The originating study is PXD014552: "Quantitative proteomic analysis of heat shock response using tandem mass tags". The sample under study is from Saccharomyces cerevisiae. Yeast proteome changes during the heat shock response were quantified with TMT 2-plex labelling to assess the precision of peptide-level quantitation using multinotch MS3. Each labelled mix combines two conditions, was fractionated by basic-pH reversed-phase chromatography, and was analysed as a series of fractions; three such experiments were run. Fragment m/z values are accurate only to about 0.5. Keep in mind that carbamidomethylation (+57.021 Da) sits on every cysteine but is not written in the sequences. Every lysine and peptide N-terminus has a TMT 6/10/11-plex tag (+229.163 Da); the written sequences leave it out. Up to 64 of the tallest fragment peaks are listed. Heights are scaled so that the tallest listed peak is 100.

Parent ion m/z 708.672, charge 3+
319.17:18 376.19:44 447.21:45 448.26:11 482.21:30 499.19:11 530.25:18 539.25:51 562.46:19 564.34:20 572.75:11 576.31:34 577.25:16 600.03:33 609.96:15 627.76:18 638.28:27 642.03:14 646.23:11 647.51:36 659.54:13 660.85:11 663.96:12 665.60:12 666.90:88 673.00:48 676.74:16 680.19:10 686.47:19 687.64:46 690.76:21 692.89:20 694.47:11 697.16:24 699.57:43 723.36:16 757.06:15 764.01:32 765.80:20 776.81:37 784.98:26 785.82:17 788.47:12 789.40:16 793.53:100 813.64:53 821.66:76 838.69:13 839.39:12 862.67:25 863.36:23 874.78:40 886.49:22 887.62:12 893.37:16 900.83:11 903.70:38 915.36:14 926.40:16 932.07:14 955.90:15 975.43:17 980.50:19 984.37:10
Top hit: not identified
Precursor neutral mass: 2122.994 Da